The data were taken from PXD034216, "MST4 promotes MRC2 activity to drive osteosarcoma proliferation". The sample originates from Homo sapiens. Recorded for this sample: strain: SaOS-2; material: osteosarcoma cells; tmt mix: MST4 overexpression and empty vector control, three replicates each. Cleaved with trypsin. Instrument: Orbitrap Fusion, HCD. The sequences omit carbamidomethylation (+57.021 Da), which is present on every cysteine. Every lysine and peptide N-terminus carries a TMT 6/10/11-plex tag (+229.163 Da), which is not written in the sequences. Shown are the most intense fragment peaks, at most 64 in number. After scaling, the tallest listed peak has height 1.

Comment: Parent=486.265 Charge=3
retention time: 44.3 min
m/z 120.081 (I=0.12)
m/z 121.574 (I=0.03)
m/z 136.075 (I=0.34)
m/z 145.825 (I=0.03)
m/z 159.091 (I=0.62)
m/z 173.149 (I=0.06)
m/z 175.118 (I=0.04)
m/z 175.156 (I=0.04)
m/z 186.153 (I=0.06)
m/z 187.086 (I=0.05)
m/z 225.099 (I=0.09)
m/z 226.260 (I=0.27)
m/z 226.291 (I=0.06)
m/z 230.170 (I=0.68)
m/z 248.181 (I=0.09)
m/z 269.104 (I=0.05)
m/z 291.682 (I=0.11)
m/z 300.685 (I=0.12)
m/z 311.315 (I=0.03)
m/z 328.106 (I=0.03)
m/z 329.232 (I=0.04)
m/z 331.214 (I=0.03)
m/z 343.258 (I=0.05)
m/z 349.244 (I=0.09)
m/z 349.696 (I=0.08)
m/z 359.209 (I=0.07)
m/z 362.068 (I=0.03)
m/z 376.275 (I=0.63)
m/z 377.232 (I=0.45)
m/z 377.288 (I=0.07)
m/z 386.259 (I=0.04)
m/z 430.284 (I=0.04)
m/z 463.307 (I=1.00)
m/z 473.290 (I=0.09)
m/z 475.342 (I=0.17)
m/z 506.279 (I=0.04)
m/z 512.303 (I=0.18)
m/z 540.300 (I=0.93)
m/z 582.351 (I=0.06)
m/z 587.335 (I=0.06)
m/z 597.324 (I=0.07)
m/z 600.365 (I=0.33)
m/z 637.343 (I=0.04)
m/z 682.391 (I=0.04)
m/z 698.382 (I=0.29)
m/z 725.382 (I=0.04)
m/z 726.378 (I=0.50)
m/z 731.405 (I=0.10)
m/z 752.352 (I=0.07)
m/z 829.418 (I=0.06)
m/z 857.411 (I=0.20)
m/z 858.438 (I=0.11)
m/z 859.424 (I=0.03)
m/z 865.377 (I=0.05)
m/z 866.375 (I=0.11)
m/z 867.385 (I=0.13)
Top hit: FYWMHSK
Confidence in the match: very strong
Modified residues: only the fixed ones
Share of listed intensity explained: 70%
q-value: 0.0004
Source protein: Snurportin-1 (SNUPN, O95149)
Taxon: Homo sapiens
Order taken from the database: F1-Y2
Annotation:
376.275	y1
463.307	y2
600.365	y3
300.685	y3^2
731.405	y4
540.300	b2
726.378	b3
857.411	b4
582.351	y3-H2O
291.682	y3-H2O^2
349.244	a1
512.303	a2
698.382	a3
829.418	a4
225.099	internal HS
269.104	internal MH
120.081	immonium F
136.075	immonium Y
159.091	immonium W
230.170	tag ion